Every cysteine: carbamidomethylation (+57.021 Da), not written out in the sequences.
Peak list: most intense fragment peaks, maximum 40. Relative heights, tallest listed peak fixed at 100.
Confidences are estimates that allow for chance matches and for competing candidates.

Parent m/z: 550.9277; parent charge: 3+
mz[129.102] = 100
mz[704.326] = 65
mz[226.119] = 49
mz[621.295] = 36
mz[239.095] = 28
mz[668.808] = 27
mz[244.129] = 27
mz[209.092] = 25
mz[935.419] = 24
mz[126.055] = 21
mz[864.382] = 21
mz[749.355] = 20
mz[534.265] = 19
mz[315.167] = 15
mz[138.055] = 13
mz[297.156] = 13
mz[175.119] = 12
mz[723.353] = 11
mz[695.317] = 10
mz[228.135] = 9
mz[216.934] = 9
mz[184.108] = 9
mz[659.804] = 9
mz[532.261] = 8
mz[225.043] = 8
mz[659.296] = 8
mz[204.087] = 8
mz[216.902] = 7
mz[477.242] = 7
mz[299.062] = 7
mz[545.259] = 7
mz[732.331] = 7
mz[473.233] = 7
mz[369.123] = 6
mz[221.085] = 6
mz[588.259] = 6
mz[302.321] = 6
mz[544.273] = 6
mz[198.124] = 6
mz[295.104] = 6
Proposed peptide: DKAGTDKADQSGSQSR
ID confidence: 0.99
Chemical formula: C63H107N23O29; Calculated monoisotopic mass: 1649.7605 Da; Share of listed intensity explained: 55%; Precursor neutral mass: 1649.761 Da
Annotated peaks: 175.119: y1, 226.119: b2-18, 244.129: b2, 297.156: b3-18, 315.167: b3, 473.233: b5, 477.242: y4, 532.261: y10^2, 534.265: y5, 588.259: b6, 621.295: y6, 659.804: y13-18^2, 668.808: y13^2, 695.317: b14^2, 704.326: y14^2, 732.331: y7-17, 749.355: y7, 864.382: y8, 935.419: y9

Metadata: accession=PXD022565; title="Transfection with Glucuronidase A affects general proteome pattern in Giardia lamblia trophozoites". organism=Giardia duodenalis assemblage B. Recorded for this sample: strain: WBC6; material: trophozoites; genotype: wild type (untransfected); medium: modified TYI-S-33. The protein sample was treated with trypsin for digestion. Recorded with HCD fragmentation (instrument: Q Exactive HF).